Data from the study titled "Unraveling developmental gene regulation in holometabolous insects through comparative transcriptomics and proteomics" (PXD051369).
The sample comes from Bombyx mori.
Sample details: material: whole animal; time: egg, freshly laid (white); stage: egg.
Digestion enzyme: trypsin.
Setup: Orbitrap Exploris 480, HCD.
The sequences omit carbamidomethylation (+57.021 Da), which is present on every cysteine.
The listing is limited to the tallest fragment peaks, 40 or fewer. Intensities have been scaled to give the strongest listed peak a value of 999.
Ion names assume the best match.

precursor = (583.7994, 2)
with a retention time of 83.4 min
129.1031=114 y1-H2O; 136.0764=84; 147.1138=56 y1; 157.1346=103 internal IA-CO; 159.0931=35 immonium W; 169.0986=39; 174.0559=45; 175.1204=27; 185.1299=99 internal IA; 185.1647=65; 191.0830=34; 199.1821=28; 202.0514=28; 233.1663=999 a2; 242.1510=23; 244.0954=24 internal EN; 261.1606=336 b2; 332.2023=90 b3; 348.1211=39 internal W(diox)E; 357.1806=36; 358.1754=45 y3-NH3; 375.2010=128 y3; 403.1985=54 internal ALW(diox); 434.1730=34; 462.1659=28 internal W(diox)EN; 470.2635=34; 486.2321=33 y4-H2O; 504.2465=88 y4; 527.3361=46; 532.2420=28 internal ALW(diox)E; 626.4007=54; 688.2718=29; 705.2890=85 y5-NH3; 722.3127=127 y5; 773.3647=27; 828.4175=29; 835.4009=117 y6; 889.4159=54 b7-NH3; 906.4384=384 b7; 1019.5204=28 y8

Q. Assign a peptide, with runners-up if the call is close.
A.
  FIALW(diox)ENNK | 90%

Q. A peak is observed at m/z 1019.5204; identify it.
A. Peak m/z 1019.5204 -> y8: the last 8 residues (IALWENNK), charge 1+.

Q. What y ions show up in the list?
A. y1, y3, y4, y5, y6 and y8.